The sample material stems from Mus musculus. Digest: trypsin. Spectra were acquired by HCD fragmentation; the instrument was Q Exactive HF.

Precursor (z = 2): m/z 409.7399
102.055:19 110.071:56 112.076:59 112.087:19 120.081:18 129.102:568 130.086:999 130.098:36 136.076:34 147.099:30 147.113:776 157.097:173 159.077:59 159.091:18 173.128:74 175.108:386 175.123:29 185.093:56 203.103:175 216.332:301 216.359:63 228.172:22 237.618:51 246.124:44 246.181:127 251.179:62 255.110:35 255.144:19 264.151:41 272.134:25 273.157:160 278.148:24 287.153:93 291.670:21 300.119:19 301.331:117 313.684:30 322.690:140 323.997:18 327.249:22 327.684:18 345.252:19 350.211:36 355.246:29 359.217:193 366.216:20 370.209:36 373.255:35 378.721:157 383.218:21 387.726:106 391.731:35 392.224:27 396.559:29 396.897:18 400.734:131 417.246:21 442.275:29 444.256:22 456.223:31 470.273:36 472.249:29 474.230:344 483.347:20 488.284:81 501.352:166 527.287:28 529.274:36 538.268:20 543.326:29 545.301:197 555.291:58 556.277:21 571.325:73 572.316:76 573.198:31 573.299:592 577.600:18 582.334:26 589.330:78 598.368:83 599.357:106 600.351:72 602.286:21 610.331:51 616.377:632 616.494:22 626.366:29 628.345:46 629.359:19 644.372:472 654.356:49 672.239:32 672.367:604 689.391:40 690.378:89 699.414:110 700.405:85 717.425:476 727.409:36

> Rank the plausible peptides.
TTDRVVK 99%

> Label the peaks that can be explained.
* 112.09 = Imm-R-17
* 129.10 = y1-18
* 130.09 = y1-17
* 147.11 = y1
* 175.11 = a2
* 185.09 = b2-18
* 203.10 = b2
* 228.17 = y2-18
* 237.62 = b4^2
* 246.18 = y2
* 251.18 = y4^2
* 272.13 = int(DR)
* 278.15 = b5-18^2
* 287.15 = b5^2
* 300.12 = b3-18
* 327.68 = b6-18^2
* 345.25 = y3
* 350.21 = y6-18^2
* 355.25 = int(RVV)
* 359.22 = y6^2
* 400.73 = prec-18^2
* 456.22 = b4-18
* 470.27 = int(DRVV)
* 472.25 = int(TDRV)
* 474.23 = b4
* 501.35 = y4
* 545.30 = a5
* 555.29 = b5-18
* 556.28 = b5-17
* 573.30 = b5
* 598.37 = y5-18
* 599.36 = y5-17
* 616.38 = y5
* 644.37 = a6
* 654.36 = b6-18
* 672.37 = b6
* 699.41 = y6-18
* 700.41 = y6-17
* 717.43 = y6

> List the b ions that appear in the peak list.
b2, b4, b5 and b6.